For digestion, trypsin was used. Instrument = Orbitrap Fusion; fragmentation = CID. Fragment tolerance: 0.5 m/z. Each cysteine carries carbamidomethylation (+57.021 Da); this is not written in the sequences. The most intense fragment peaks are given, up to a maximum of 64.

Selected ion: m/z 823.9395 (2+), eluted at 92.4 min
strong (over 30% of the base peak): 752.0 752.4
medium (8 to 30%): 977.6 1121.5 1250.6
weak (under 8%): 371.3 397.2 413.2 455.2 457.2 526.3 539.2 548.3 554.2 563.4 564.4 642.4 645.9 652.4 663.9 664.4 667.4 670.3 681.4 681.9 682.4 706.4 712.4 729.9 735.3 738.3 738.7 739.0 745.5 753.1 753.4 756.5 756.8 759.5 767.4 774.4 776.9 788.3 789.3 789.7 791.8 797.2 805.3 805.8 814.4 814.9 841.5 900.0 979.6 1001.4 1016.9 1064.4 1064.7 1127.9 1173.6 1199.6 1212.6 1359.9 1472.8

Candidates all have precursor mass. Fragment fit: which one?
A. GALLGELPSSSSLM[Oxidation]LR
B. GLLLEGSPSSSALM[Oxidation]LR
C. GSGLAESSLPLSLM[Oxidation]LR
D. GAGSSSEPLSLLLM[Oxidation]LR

Choose B, GLLLEGSPSSSALM[Oxidation]LR. The counts of b and y ions that match are 6 for A, 15 for B, 5 for C and 6 for D.

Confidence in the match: confident, 99%
Annotation:
ion	m/z
y9	977.6
y11	1121.5
y12	1250.6
b7	670.3
y13++	682.4
b7-H2O	652.4
y14++	739.0
y4	548.3
y10	1064.7
b4	397.2
y6	706.4
a7	642.4
b8	767.4
b13	1212.6
b5	526.3
b15	1472.8